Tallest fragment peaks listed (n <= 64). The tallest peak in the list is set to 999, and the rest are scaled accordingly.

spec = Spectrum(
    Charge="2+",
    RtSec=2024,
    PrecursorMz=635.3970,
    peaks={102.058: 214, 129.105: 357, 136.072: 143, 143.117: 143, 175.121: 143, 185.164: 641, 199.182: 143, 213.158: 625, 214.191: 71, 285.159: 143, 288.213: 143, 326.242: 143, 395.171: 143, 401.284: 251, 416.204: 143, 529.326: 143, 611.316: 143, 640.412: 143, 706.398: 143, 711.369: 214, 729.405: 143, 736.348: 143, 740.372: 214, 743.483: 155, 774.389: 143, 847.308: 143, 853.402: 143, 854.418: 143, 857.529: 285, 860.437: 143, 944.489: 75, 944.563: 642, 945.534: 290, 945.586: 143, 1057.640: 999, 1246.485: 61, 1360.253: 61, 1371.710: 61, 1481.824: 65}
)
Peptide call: LVISNLTQLLR
Probability: 0.99
PTMs: none; Formula: C57H104N16O16; Theoretical neutral mass: 1268.7816 Da; Intensity explained: 50%; Backbone bonds with an ion: 7 of 10; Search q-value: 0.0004; Precursor neutral mass: 1268.779 Da
Fragment assignments: y1 = 175.12, a2 = 185.16, b2 = 213.16, b3 = 326.24, y3 = 401.28, y9++ = 529.33, b6 = 640.41, y6 = 743.48, y7 = 857.53, y8 = 944.56, y9 = 1057.64

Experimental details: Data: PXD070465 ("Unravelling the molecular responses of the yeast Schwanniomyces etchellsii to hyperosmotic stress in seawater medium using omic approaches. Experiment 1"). Conditions of this sample: organism: Schwanniomyces etchellsii; strain: CECT 11406; material: yeast cells. Proteins were proteolysed with trypsin. Acquisition instrument: TripleTOF 6600+.